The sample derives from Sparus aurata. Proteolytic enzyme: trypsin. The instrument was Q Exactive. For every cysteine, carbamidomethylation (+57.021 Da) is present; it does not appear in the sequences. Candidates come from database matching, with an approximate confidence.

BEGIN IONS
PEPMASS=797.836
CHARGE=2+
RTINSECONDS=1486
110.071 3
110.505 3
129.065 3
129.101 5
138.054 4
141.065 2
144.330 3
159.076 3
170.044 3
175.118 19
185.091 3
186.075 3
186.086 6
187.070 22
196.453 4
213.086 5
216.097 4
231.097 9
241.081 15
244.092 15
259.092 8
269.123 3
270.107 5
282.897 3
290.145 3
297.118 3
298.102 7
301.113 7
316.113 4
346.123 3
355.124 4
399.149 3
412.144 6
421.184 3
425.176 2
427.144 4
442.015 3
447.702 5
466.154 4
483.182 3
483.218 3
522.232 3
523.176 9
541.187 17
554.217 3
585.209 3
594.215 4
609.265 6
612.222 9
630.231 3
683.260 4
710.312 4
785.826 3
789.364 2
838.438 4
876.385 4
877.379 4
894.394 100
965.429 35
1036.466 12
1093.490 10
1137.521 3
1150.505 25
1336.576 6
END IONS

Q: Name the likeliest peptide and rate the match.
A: EEGEGGAAPSTSTMDR, near certain, 99%

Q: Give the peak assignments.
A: 175.118 [y1], 290.145 [y2], 421.184 [y3], 522.232 [y4], 609.265 [y5], 710.312 [y6], 894.394 [y8], 447.702 [y8++], 965.429 [y9], 483.218 [y9++], 1036.466 [y10], 1093.490 [y11], 1150.505 [y12], 1336.576 [y14], 259.092 [b2], 316.113 [b3], 630.231 [b7], 876.385 [y8-H2O], 241.081 [b2-H2O], 298.102 [b3-H2O], 427.144 [b4-H2O], 541.187 [b6-H2O], 612.222 [b7-H2O], 683.260 [b8-H2O], 231.097 [a2], 129.065 [GA internal], 159.076 [EG-CO internal], 185.091 [PS internal], 186.086 [GGA internal], 187.070 [EG internal], 244.092 [GEG internal], 301.113 [GEGG internal]

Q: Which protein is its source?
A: RAS protein activator like 3 (rasal3, A0A671TG21), residues 62 to 77.

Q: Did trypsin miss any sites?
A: Missed cleavages: none.

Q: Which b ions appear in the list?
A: b2, b3 and b7.

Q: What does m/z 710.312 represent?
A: The signal at m/z 710.312 corresponds to y6, namely the last 6 residues (TSTMDR), charge 1+.